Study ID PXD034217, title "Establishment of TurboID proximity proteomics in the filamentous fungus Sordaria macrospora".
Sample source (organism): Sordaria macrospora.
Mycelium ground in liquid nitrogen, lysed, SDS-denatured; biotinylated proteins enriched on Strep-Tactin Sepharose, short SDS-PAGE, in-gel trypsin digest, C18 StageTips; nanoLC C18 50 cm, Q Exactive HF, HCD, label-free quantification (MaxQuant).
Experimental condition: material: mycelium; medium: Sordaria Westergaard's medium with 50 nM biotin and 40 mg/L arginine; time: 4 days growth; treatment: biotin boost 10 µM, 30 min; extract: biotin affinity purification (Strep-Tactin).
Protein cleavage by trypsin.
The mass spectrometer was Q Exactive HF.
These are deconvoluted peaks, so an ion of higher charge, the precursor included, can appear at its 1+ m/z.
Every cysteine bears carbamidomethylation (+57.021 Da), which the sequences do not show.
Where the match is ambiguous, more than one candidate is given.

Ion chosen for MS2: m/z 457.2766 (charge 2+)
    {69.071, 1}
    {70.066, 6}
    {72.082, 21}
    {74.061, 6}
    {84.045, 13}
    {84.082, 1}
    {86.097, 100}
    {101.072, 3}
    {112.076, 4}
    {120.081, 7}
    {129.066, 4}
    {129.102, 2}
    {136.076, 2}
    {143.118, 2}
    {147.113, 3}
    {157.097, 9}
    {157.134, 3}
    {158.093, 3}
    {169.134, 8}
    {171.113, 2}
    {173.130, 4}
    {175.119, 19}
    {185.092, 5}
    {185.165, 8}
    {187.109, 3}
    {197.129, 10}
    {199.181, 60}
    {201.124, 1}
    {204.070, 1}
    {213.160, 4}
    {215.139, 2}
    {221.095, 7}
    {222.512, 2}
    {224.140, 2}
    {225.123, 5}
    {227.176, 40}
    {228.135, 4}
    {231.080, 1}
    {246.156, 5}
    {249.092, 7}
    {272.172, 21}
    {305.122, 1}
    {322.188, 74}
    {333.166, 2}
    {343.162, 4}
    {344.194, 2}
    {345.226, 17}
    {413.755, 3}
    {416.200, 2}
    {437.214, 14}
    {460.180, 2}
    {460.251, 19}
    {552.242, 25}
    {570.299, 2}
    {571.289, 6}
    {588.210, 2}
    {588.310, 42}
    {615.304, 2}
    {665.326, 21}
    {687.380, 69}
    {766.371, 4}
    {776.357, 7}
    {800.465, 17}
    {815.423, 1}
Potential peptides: {"ILVQDVAR": "confident"}
Molecular formula: C40H72N12O12 | Calculated monoisotopic mass: 912.5393 Da | Mass error: -0.7 ppm | Explained intensity: 62% | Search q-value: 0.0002 | Source protein: Proteasome subunit alpha type (SMACR_06755, A0A8S8ZT95) | Location: 109-116 | Neutral mass: 912.539 Da | Residues the ladder does not order: none
Peaks accounted for: 72.08: imm(V); 84.05: imm(Q-NH3); 86.10: imm(L/I); 101.07: imm(Q); 143.12: int(VA-CO); 158.09: y(1)-NH3; 171.11: int(VA); 175.12: y(1); 185.17: int(LV-CO); 199.18: a(2); 213.16: int(LV); 227.18: b(2); 228.14: int(VQ); 246.16: y(2); 343.16: int(VQD); 344.19: y(6)(2+); 345.23: y(3); 460.25: y(4); 570.30: y(5)-H2O; 571.29: y(5)-NH3; 588.31: y(5); 687.38: y(6); 800.47: y(7)